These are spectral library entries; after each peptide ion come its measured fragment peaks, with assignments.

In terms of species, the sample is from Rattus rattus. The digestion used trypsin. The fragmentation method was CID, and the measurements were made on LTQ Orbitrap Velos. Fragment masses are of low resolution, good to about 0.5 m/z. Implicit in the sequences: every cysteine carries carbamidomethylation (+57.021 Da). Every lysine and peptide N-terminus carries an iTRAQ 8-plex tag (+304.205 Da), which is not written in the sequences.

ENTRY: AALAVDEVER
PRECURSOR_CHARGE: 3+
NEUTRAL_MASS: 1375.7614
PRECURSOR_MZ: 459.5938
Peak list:
647.3 1000 <y5>
631.4 854 <b4>
560.4 546 <b3>
316.3 530 <b4++>
366.0 517 <b5++>
373.9 368 <y6++>
746.4 339 <y6>
648.3 258 <y5 M+1>
537.4 253 <b8++>
409.4 221 <y7++>
532.3 221 <y4>
403.3 216 <y3>
376.3 215 <b1>
632.4 196 <b4 M+1>
602.0 174 <b9++>
304.2 167 <y2>
747.4 114 <y6 M+1>
488.0 106 <b7++>
280.9 101 <b3++>
730.5 97 <b5>
817.5 88 <y7>
629.3 78 <y5-H2O>
410.3 77
561.4 74 <b3 M+1>
423.5 69 <b6++>
365.0 64
630.4 63
324.4 50 <y5++>
175.1 49 <y1>
533.3 47 <y4 M+1>
419.4 46 <a2>
819.6 46
245.2 45
728.4 42 <y6-H2O>
974.6 41 <b7>
404.4 38 <y3 M+1>
818.5 37 <y7 M+1>
215.1 35
305.2 33
559.5 32
514.3 31 <y4-H2O>
286.2 31 <y2-H2O>
845.6 29 <b6>
400.5 29
523.4 27
580.2 26
344.3 26
731.5 25 <b5 M+1>
729.5 23 <y6-H2O M+1>
975.6 23 <b7 M+1>
415.3 23
345.4 21
377.3 21 <b1 M+1>
799.5 20
360.8 20
501.5 19
720.4 19
171.2 18
399.3 18
433.5 17
416.3 16
549.5 16
473.2 15
571.7 15
Posterior probability: 0.99

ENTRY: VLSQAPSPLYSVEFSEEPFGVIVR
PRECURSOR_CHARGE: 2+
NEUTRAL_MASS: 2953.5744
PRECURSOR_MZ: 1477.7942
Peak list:
803.6 1000 <b5>
787.5 786 <y7>
1279.7 679 <y11>
732.5 621 <b4>
1969.0 621 <y17 M+1>
1595.8 568
1967.9 512 <y17>
1757.8 455 <y15>
1594.7 439 <y14>
714.5 419 <b4-H2O>
1408.7 410 <y12>
916.6 384 <y8>
1132.6 364 <y10>
1675.8 334 <b13>
517.3 329 <b2>
1758.8 318 <y15 M+1>
1280.7 297 <y11 M+1>
788.5 292 <y7 M+1>
1133.6 273 <y10 M+1>
1676.9 258 <b13 M+1>
1360.8 236 <b10>
1409.8 215 <y12 M+1>
1361.8 213 <b10 M+1>
804.6 199 <b5 M+1>
1197.7 188 <b9>
586.4 187 <b3-H2O>
987.6 184 <b7>
1508.8 175
917.6 170 <y8 M+1>
1045.7 167 <y9>
1596.9 143
733.6 142 <b4 M+1>
1824.1 139 <b14 M+1>
1823.0 135 <b14>
1970.0 130
604.4 130 <b3>
1507.8 125 <y13>
1759.9 106
704.5 105 <a4>
621.4 102
1198.7 93 <b9 M+1>
731.6 93
518.4 92 <b2 M+1>
775.6 89 <a5>
1576.8 89 <y14-H2O>
1169.7 87 <a9>
543.5 83 <y5>
1825.2 83
1429.7 73 <b11-H2O>
1872.0 70
988.7 70 <b7 M+1>
603.5 70
789.6 69
785.6 66 <b5-H2O>
1529.0 66 <b12-H2O>
715.4 65
1529.9 65
1546.8 64 <b12>
959.8 63
1892.0 58 <b15-H2O>
802.6 58
759.7 58
1281.7 58
958.7 56
Posterior probability: 0.99